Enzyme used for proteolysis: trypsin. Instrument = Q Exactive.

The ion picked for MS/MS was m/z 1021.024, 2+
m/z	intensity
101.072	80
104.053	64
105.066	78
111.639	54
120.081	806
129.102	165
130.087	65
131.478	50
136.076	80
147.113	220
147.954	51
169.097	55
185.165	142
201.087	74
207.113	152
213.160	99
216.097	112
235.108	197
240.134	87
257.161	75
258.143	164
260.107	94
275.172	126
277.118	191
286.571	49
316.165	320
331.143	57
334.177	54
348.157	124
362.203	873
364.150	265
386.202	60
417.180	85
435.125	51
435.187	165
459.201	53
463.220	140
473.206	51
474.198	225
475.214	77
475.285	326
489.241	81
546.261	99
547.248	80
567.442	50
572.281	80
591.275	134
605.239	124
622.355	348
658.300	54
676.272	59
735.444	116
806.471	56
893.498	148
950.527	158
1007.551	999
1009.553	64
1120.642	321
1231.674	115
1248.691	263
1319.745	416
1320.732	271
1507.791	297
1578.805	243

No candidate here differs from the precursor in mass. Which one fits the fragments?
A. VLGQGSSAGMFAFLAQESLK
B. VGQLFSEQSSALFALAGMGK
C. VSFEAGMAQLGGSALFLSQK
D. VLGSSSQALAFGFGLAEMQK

Final answer: C, VSFEAGMAQLGGSALFLSQK. In terms of matched b and y ions, the counts are 2 for A, 2 for B, 18 for C and 3 for D.

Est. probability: 0.99
Peak assignments: {"Q immonium": 101.072, "M immonium": 104.053, "F immonium": 120.081, "y1-H2O": 129.102, "y1-NH3": 130.087, "y1": 147.113, "b2-H2O": 169.097, "int. EA": 201.087, "int. SF-CO": 207.113, "int. SQ": 216.097, "int. SF": 235.108, "y2-H2O": 257.161, "y2-NH3": 258.143, "int. AGM": 260.107, "y2": 275.172, "int. FE": 277.118, "b3-H2O": 316.165, "int. MAQ": 331.143, "b3": 334.177, "int. FEA": 348.157, "y3": 362.203, "int. SFE": 364.150, "int. SFEA": 435.187, "b4": 463.220, "y4": 475.285, "b6": 591.275, "y5": 622.355, "y6": 735.444, "y7": 806.471, "y8": 893.498, "y9": 950.527, "y10": 1007.551, "y11": 1120.642, "y12-NH3": 1231.674, "y12": 1248.691, "y13": 1319.745, "y15": 1507.791, "y16": 1578.805}